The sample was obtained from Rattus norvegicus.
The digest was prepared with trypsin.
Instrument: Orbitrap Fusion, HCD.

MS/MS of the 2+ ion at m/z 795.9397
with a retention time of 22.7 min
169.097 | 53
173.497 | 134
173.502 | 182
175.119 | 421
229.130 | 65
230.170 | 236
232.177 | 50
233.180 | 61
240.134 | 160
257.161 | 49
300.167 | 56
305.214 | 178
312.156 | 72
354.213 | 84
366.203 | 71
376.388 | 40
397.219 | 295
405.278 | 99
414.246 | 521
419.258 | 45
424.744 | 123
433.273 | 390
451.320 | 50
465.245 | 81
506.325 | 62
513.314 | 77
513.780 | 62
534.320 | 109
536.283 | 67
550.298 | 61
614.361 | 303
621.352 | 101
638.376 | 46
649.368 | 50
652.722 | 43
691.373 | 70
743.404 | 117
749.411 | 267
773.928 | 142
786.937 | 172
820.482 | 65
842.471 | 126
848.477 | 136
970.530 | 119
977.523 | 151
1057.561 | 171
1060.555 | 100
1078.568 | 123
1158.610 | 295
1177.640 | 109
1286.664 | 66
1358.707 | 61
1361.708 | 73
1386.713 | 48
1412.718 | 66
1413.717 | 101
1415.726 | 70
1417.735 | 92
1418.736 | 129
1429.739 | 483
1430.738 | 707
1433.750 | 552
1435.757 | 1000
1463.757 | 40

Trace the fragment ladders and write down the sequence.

Precursor m/z 795.9397, charge 2+, neutral mass 1589.865 Da.

y series from the C-terminal end, starting value H2O + H+ (19.018):
y1 175.119: +156.101 = R
y? 414.246: +239.127 = a gap, not read here
y? 513.314: +99.068 = V
y? 614.361: +101.047 = T
y? 743.404: +129.043 = E
y? 842.471: +99.067 = V
y? 970.530: +128.059 = Q
y? 1057.561: +87.031 = S
y? 1158.610: +101.049 = T
From the last y ion up to MH+: 432.26 = Q with the terminal +304.21

Take a proton (1.007) as the start and read the b series from the N-terminus:
b1 433.273: +432.266 = Q with the terminal +304.21
b2 534.320: +101.047 = T
b3 621.352: +87.032 = S
b4 749.411: +128.059 = Q
b5 848.477: +99.066 = V
b6 977.523: +129.046 = E
b7 1078.568: +101.045 = T
b8 1177.640: +99.072 = V

Combined: (tmtpro)-QTSQVETV(239.127 Da)R. These steps give only the mass of each gap.

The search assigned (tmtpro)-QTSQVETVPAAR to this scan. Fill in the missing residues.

239.127 Da is PAA, whose residues add up to 239.127.
Total: 1589.870 Da calculated, 1589.865 Da from the precursor.

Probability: 0.99
Fragment matches:
ion	m/z
y1	175.119
y4	414.246
y5	513.314
y6	614.361
y7	743.404
y8	842.471
y9	970.530
y10	1057.561
y11	1158.610
b1	433.273
b2	534.320
b3	621.352
b4	749.411
b5	848.477
b6	977.523
b7	1078.568
b8	1177.640
y2-NH3	229.130
y3-NH3	300.167
y4-NH3	397.219
b7-H2O	1060.555
a1	405.278
a2	506.325
a5	820.482
prec-H2O^2+	786.937
PA internal	169.097
PAA internal	240.134
whole tag	305.214